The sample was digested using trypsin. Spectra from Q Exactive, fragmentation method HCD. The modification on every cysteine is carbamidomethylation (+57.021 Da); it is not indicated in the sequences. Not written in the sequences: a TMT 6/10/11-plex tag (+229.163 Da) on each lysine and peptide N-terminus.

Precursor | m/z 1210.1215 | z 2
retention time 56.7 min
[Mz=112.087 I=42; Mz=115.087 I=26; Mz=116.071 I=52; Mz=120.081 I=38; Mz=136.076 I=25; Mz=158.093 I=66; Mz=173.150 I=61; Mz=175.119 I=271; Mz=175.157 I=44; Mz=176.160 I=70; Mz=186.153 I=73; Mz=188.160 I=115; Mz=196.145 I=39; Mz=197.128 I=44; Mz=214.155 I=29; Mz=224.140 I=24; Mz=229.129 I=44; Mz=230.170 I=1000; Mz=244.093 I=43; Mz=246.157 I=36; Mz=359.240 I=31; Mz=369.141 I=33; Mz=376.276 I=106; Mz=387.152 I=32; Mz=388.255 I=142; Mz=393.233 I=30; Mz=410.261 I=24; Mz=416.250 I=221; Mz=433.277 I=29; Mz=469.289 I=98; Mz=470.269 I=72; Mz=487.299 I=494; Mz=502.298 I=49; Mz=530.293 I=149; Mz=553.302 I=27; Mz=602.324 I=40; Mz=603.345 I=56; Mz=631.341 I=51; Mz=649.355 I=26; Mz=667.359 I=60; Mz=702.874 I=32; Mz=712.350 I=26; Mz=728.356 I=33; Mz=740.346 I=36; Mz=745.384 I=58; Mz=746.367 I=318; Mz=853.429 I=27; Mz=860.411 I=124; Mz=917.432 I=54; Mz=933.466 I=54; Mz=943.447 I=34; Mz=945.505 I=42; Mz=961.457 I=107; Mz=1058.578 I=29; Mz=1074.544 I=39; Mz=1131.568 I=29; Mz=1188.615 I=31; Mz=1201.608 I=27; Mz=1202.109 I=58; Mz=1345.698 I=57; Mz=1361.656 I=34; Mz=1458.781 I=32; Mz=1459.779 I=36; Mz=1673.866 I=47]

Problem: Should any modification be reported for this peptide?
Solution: Yes. Present: methylation on E14.

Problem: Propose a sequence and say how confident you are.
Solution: WNTDNTLGTEITVE(+14.02)DQLAR - good

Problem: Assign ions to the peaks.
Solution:
ion	m/z
imm. R-NH3	112.09
y1-NH3	158.09
y1	175.12
y2-NH3	229.13
tag ion	230.17
internal DQ	244.09
y2	246.16
y3	359.24
internal E(+14.02)DQ-H2O	369.14
internal E(+14.02)DQ	387.15
a1	388.26
b1	416.25
y4-H2O	469.29
y4-NH3	470.27
y4	487.30
a2	502.30
b2	530.29
y5	602.32
a3	603.35
b3	631.34
b4-H2O	728.36
y6	745.38
b4	746.37
b5	860.41
a6	933.47
b6-H2O	943.45
y8	945.51
b6	961.46
y9	1058.58
b7	1074.54
b8	1131.57
prec-NH3++	1201.61
prec-NH3++ isotope	1202.11
y12	1345.70
b10	1361.66
y13	1458.78
y13 isotope	1459.78
y15	1673.87

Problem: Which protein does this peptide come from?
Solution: Non-selective voltage-gated ion channel VDAC1 (Vdac1, Q60932), residues 88 to 106.

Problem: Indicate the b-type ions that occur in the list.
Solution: b1, b2, b3, b4, b5, b6, b7, b8 and b10.

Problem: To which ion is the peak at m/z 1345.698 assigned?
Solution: Ion y12 is the peak at m/z 1345.698: the last 12 residues (GTEITVEDQLAR), charge 1+.

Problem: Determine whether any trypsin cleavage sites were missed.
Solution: No.